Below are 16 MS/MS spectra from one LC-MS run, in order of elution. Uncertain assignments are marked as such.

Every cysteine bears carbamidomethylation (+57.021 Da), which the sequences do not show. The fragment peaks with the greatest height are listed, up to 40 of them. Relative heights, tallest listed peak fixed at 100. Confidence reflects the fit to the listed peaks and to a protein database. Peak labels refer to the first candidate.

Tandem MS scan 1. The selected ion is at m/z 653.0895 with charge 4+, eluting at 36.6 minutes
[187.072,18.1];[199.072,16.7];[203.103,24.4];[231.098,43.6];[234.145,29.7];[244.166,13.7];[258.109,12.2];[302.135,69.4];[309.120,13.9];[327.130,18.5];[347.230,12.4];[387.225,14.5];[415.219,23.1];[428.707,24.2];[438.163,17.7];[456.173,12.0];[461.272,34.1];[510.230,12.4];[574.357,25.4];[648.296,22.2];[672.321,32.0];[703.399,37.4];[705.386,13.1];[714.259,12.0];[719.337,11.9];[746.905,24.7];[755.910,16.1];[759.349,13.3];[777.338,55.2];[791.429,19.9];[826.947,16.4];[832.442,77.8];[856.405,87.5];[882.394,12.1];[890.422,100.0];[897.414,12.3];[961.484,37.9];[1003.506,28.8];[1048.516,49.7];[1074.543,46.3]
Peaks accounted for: 244.166 (y2), 672.321 (y6), 759.349 (y7), 856.405 (y8), 428.707 (y8++), 705.386 (b13++), 755.910 (b14++), 791.429 (b15++), 826.947 (b16++), 746.905 (b14-H2O++), 302.135 (internal ETA)
Sequences that fit:
1. KLPQKPTTLTN[Deamidated]GETAATPSPDSEPK (prob. 75%)
2. anything else (prob. 25%)

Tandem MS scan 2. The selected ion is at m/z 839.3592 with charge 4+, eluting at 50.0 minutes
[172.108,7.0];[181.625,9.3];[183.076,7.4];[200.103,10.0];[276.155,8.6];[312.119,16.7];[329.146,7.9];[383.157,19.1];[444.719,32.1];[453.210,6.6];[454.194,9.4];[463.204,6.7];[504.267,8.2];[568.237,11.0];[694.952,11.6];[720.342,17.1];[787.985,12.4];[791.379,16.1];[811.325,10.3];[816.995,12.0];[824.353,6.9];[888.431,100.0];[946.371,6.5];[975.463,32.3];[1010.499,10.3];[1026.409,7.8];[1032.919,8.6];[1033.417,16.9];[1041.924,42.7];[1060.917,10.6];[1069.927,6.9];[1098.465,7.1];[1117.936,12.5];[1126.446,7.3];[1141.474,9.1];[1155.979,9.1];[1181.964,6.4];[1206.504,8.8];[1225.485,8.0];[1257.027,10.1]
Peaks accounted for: 276.155 (y2), 504.267 (y4), 720.342 (y6), 791.379 (y7), 888.431 (y8), 444.719 (y8++), 975.463 (y9), 1041.924 (y19++), 1098.465 (y20++), 1155.979 (y21++), 1206.504 (y22++), 1257.027 (y23++), 200.103 (b2), 329.146 (b3), 1032.919 (y19-H2O++), 1033.417 (y19-NH3++), 183.076 (b2-NH3), 312.119 (b3-NH3), 383.157 (b4-NH3), 453.210 (b5-H2O), 454.194 (b5-NH3), 568.237 (b6-H2O), 824.353 (b8-H2O), 1141.474 (b11-H2O), 172.108 (a2)
Sequences that fit:
1. QAEAADQQTTDLPAENGETENQSPASEVEEK with a calcium ion in place of two protons (+37.947 Da); the site is not settled (prob. 40%)
2. anything else (prob. 60%)

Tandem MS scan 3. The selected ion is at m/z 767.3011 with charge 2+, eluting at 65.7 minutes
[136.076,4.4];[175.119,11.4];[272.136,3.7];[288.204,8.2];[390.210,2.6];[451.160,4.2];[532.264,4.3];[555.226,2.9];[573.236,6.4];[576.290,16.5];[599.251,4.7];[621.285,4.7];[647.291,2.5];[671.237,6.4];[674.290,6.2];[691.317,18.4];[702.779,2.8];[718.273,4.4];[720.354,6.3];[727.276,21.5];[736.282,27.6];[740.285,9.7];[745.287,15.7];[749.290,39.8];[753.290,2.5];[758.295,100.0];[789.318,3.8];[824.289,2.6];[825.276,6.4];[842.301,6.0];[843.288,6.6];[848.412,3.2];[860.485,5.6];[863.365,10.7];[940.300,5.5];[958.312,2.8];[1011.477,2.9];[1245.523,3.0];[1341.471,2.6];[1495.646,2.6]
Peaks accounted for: 175.119 (y1), 390.210 (y3), 576.290 (y4), 691.317 (y5), 863.365 (y7), 702.779 (y11++), 671.237 (b5), 843.288 (b7), 958.312 (b8), 272.136 (y2-NH3), 674.290 (y5-NH3), 789.318 (y6-NH3), 825.276 (b7-H2O), 940.300 (b8-H2O), 1341.471 (b11-H2O), 758.295 (prec-H2O++)
Sequences that fit:
1. EQFLDGDDWTNR + a calcium ion in place of two protons (+37.947 Da) (site open) (prob. 90%)

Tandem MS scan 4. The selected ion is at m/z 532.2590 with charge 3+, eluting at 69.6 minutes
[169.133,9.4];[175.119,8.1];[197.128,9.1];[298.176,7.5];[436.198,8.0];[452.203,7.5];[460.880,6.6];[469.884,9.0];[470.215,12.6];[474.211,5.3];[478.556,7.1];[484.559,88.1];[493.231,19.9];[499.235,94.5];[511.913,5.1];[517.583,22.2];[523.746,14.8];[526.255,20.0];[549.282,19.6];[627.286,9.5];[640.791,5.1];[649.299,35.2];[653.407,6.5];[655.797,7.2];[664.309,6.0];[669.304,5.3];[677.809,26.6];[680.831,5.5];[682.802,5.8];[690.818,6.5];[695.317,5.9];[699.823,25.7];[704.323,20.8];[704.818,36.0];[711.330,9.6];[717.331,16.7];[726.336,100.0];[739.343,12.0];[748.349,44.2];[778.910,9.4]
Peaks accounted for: 175.119 (y1), 436.198 (y3), 549.282 (y4), 649.299 (y11++), 699.823 (y12++), 748.349 (y13++), 499.235 (y13+++), 197.128 (b2), 298.176 (b3), 640.791 (y11-NH3++), 690.818 (y12-H2O++), 739.343 (y13-H2O++), 169.133 (a2), 526.255 (prec-H2O+++)
Sequences that fit:
1. VPTPNVSVVDLTCR, carrying a calcium ion in place of two protons (+37.947 Da) at an undetermined site (prob. 40%)
2. anything else (prob. 60%)

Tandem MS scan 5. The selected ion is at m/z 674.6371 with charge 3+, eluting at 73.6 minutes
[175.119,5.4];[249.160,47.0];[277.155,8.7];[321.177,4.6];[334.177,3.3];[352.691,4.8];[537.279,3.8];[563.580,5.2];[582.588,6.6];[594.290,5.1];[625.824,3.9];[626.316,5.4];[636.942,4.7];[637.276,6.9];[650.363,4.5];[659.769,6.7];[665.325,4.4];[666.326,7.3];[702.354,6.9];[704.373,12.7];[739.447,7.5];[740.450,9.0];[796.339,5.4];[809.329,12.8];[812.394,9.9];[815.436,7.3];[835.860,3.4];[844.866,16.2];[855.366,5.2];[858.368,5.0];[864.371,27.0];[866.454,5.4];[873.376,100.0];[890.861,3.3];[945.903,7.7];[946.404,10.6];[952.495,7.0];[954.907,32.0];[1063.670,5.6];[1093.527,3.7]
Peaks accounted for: 321.177 (y3), 352.691 (y6++), 659.769 (y11++), 796.339 (y14++), 844.866 (y15++), 563.580 (y15+++), 873.376 (y16++), 582.588 (y16+++), 954.907 (y17++), 636.942 (y17+++), 277.155 (b2), 334.177 (b3), 835.860 (y15-H2O++), 864.371 (y16-H2O++), 945.903 (y17-H2O++), 946.404 (y17-NH3++), 249.160 (a2), 637.276 (y17+++ isotope)
Sequences that fit:
1. LYGPSSVNFAEDFVHSSK plus a calcium ion in place of two protons (+37.947 Da), site not determined (prob. 40%)
2. anything else (prob. 60%)

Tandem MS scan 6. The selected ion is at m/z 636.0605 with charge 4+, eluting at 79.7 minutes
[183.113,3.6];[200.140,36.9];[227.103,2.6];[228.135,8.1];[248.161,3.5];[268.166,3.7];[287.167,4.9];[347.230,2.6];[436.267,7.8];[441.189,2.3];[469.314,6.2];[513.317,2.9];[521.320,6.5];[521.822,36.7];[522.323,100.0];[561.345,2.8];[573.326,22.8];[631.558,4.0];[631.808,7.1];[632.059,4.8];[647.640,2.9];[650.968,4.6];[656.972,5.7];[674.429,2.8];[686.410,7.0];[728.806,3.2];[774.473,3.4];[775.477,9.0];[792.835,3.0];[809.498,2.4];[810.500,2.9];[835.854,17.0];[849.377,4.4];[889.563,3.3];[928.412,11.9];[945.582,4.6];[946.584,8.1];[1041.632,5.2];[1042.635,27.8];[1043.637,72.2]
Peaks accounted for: 248.161 (y2), 347.230 (y3), 573.326 (y5), 287.167 (y5++), 686.410 (y6), 436.267 (y8++), 928.412 (b17++), 631.558 (prec-H2O++++), 631.808 (prec-NH3++++), 632.059 (prec-NH3++++ isotope)
Sequences that fit:
1. SALQSINEWASQTTDGKLPEVTK plus a calcium ion in place of two protons (+37.947 Da), site not determined (prob. 40%)
2. anything else (prob. 60%)

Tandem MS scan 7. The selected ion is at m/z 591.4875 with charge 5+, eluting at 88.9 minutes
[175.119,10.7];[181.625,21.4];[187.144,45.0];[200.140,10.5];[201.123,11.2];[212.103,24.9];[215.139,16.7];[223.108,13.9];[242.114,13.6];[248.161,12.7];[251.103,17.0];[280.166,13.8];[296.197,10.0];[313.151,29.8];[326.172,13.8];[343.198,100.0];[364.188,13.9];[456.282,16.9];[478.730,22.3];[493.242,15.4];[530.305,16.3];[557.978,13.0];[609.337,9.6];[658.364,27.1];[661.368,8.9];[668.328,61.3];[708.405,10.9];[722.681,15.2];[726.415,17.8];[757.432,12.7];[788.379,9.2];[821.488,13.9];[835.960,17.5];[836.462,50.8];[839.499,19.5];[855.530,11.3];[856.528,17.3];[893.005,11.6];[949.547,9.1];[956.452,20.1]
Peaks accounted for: 175.119 (y1), 530.305 (y6), 658.364 (y8), 757.432 (y9), 668.328 (y20+++), 722.681 (y21+++), 788.379 (b8)
Sequences that fit:
1. VSDGISTQYPVVDHEFDAVVVGAGGAGLR + a calcium ion in place of two protons (+37.947 Da) (site open) (prob. 40%)
2. anything else (prob. 60%)

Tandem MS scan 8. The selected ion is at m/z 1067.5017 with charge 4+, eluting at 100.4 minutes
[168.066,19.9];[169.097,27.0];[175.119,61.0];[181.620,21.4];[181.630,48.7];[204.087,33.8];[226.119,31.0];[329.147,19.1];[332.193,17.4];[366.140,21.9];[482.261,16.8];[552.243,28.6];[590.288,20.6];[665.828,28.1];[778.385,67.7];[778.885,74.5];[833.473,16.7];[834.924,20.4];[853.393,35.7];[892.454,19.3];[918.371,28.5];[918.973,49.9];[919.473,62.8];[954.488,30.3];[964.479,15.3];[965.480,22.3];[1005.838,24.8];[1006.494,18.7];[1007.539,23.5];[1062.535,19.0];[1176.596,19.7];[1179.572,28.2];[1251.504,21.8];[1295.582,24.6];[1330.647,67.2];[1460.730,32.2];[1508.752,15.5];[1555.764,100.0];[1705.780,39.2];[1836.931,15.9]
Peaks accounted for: 1330.647 (y11), 665.828 (y11++), 1555.764 (y13), 778.385 (y13++), 834.924 (y14++), 1836.931 (y16), 918.973 (y16++), 954.488 (y17++), 1062.535 (y19++), 1176.596 (y21++), 1508.752 (y27++), 918.371 (b8), 1251.504 (b11), 482.261 (internal PVVGE), 552.243 (internal PPQND), 778.885 (y13++ isotope), 919.473 (y16++ isotope)
Sequences that fit:
1. EMDSCPVVGEFPPQNDIN[Deamidated]LSEAPALPQPEVVHNMTEFK (prob. 40%)
2. EMDSCPVVGEFPPQN[Deamidated]DINLSEAPALPQPEVVHNMTEFK (prob. 10%)
3. anything else (prob. 50%)
Too few site-determining ions to place the modification firmly.

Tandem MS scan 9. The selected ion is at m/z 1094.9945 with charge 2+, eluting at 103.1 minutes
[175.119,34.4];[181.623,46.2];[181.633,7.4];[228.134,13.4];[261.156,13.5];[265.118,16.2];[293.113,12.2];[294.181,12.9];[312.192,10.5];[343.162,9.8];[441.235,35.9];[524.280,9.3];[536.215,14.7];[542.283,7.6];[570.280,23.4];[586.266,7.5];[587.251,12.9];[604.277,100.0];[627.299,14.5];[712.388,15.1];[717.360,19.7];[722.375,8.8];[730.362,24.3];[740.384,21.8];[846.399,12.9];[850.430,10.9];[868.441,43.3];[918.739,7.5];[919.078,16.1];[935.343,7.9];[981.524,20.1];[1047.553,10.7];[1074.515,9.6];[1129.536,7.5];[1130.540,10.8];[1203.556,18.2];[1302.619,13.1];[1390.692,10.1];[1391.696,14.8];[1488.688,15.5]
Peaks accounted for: 261.156 (y2), 604.277 (y5), 717.360 (y6), 846.399 (y7), 1074.515 (y9), 1203.556 (y10), 1302.619 (y11), 1488.688 (y13), 293.113 (b2), 586.266 (y5-H2O), 587.251 (y5-NH3), 536.215 (b5-H2O), 265.118 (a2)
Sequences that fit:
1. EYFGGFGEVES[Formyl]IELPMDNK (prob. 90%)
PTMs: formylation on S11 | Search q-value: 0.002

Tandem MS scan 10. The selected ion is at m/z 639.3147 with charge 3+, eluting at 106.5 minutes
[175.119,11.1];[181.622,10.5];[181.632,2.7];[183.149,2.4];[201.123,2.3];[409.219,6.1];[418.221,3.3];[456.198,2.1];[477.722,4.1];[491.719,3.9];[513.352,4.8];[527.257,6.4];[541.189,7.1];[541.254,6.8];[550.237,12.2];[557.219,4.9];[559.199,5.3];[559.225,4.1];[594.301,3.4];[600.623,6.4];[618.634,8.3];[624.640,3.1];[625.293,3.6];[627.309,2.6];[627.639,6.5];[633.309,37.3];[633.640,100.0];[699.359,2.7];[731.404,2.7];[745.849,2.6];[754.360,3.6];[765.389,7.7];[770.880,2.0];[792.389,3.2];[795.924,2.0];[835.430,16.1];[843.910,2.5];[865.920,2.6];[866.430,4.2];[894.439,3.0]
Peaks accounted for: 175.119 (y1), 409.219 (y3), 625.293 (y5), 835.430 (y7), 418.221 (y7++), 792.389 (y14++), 865.920 (y15++), 894.439 (y16++), 633.309 (prec-H2O+++), 633.640 (prec-NH3+++)
Sequences that fit:
1. QGFGELLQAVPLTDSFR + a calcium ion in place of two protons (+37.947 Da) (site open) (prob. 40%)
2. anything else (prob. 60%)

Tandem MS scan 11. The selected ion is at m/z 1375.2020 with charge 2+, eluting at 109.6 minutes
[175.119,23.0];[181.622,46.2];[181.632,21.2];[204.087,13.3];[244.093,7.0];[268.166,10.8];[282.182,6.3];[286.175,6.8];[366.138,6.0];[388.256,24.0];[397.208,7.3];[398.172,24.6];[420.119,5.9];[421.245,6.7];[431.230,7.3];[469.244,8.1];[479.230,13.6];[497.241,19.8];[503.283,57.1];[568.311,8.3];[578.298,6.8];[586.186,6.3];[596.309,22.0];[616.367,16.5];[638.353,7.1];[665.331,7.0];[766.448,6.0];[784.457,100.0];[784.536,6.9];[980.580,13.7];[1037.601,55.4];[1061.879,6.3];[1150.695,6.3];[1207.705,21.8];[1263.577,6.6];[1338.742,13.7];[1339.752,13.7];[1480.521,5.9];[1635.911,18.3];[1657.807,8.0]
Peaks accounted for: 388.256 (y4), 503.283 (y5), 616.367 (y6), 784.457 (y8), 980.580 (y10), 1037.601 (y11), 1207.705 (y13), 1338.742 (y14), 1635.911 (y17), 286.175 (b3), 596.309 (b5), 268.166 (b3-H2O), 431.230 (b4-H2O), 578.298 (b5-H2O), 568.311 (a5), 244.093 (internal N[Deamidated]GA), 282.182 (internal PAI), 397.208 (internal PAIN[Deamidated]), 398.172 (internal SYF), 420.119 (internal SGCD), 497.241 (internal VSYF), 1339.752 (y14 isotope)
Sequences that fit:
1. VVSYFVSGCDPSIMGIGPVPAIN[Deamidated]GALK (prob. 90%)
PTMs: deamidation on N23 | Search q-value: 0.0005

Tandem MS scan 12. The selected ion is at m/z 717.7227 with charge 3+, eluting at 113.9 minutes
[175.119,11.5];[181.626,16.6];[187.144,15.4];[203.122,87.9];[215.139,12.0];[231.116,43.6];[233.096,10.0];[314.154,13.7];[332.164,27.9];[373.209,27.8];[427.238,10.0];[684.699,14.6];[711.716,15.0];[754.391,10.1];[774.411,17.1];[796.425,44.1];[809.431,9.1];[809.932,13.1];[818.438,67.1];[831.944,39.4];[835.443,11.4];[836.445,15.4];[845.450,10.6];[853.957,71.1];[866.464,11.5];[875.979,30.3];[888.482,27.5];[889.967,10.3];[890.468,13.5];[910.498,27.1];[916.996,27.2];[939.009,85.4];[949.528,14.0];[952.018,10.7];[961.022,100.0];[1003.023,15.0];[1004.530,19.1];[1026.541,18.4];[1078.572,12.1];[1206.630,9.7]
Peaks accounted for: 818.438 (y15++), 853.957 (y16++), 910.498 (y17++), 961.022 (y18++), 1026.541 (y19++), 684.699 (y19+++), 231.116 (b2), 332.164 (b3), 809.431 (y15-H2O++), 809.932 (y15-NH3++), 845.450 (y16-NH3++), 952.018 (y18-H2O++), 314.154 (b3-H2O), 427.238 (b4-H2O), 203.122 (a2), 711.716 (prec-H2O+++), 187.144 (internal TI-CO), 215.139 (internal TI), 233.096 (internal MT)
Sequences that fit:
1. VMTIAPGLFATPLLTTLPEK + a calcium ion in place of two protons (+37.947 Da) (site open) (prob. 40%)
2. anything else (prob. 60%)

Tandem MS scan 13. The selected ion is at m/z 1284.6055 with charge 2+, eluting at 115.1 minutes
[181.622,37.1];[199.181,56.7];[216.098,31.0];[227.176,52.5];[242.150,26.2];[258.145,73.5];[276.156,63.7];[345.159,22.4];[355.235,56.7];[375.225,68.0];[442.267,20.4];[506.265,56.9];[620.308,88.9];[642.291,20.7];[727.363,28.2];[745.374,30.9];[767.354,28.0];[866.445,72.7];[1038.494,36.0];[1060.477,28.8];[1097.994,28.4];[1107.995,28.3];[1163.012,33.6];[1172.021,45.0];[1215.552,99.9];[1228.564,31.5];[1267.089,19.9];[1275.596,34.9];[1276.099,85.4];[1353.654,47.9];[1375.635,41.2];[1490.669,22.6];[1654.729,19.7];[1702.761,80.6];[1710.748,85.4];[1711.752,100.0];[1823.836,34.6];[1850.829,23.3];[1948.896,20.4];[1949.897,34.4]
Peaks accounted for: 276.156 (y2), 375.225 (y3), 506.265 (y4), 620.308 (y5), 866.445 (y7), 1038.494 (y9), 1353.654 (y12), 1490.669 (y13), 1710.748 (y15), 1823.836 (y16), 227.176 (b2), 355.235 (b3), 442.267 (b4), 745.374 (b7), 1215.552 (b11), 1702.761 (b16), 1948.896 (b18), 258.145 (y2-H2O), 1163.012 (y21-NH3++), 727.363 (b7-H2O), 199.181 (a2), 1275.596 (prec-H2O++), 1276.099 (prec-NH3++), 216.098 (internal QS), 242.150 (internal LQ), 345.159 (internal VNM), 1711.752 (y15 isotope), 1949.897 (b18 isotope)
Sequences that fit:
1. ILQSSSEIGYDAMLGDFVNMVEK with a sodium ion in place of a proton (+21.982 Da); the site is not settled (prob. 90%)

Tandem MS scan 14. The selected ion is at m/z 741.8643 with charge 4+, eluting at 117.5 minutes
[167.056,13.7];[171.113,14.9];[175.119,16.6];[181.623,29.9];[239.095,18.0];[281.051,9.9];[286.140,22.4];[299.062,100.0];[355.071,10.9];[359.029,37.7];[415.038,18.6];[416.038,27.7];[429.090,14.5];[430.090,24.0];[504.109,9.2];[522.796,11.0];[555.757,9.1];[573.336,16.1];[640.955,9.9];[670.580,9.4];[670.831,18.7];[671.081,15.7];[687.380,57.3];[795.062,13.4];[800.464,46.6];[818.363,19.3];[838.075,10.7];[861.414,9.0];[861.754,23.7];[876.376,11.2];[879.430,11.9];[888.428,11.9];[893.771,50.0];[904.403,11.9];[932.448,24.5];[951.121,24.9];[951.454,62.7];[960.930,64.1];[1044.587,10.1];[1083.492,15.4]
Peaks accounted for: 175.119 (y1), 573.336 (y5), 687.380 (y6), 800.464 (y7), 1044.587 (y9), 522.796 (y9++), 861.414 (y22+++), 893.771 (y23+++), 670.580 (y23++++), 951.121 (y25+++), 171.113 (b2), 286.140 (b3), 960.930 (b17++), 670.831 (y23++++ isotope), 671.081 (y23++++ 2nd isotope), 861.754 (y22+++ isotope), 951.454 (y25+++ isotope)
Sequences that fit:
1. LGDPAEYAHMVQTIIENPFLNGEVIR, carrying a calcium ion in place of two protons (+37.947 Da) at an undetermined site (prob. 40%)
2. anything else (prob. 60%)

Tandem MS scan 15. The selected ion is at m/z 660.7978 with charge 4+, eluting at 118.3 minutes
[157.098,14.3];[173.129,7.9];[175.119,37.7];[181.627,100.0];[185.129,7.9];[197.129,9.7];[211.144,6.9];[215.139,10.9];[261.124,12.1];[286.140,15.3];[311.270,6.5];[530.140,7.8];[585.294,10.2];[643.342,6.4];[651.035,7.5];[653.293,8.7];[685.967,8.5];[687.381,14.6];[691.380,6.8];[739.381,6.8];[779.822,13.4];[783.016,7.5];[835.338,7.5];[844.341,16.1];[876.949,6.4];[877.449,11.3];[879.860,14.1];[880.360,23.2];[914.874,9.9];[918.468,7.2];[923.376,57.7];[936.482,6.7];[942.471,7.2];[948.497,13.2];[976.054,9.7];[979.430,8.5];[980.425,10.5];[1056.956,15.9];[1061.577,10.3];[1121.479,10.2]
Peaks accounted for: 779.822 (y13++), 844.341 (y14++), 879.860 (y15++), 923.376 (y16++), 1056.956 (y19++), 1121.479 (y20++), 157.098 (b2), 286.140 (b3), 585.294 (b6), 979.430 (b18++), 835.338 (y14-H2O++), 880.360 (y15++ isotope)
Sequences that fit:
1. GVEIEGPLSAETNWDIAHMISGFE and a calcium ion in place of two protons (+37.947 Da), position not fixed by the fragments (prob. 40%)
2. anything else (prob. 60%)

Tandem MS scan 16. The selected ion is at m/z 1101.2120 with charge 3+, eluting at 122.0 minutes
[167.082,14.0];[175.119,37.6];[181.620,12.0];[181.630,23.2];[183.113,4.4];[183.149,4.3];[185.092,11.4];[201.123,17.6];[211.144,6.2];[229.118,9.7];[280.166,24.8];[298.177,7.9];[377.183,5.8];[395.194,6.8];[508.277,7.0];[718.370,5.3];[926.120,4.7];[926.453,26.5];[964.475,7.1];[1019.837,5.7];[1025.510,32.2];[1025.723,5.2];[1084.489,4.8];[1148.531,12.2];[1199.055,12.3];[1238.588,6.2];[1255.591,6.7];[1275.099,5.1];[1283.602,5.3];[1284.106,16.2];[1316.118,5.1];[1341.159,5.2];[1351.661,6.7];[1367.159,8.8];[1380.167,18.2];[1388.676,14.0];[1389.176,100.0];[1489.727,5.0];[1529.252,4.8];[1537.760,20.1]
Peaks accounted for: 718.370 (y6), 1283.602 (y24++), 1388.676 (y26++), 229.118 (b2), 1275.099 (y24-NH3++), 1380.167 (y26-NH3++), 395.194 (b4-H2O), 508.277 (b5-H2O), 201.123 (a2), 298.177 (a3)
Sequences that fit:
1. EVPSLPLGLTGAFEDTSFASLSNLVNENTLK + a calcium ion in place of two protons (+37.947 Da) (site open) (prob. 40%)
2. anything else (prob. 60%)

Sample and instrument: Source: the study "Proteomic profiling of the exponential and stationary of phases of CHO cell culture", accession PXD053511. organism=Cricetulus griseus. The sample: strain: CHO-K1GS (non-antibody producing); material: cell pellet; medium: CD FortiCHO with 4 mM L-glutamine; treatment: cycloheximide before harvest; dose: 100 µg/ml for 5 min; time: 96 h (exponential phase). Proteins were proteolysed with trypsin. Instrument: Orbitrap Eclipse; fragmentation: HCD.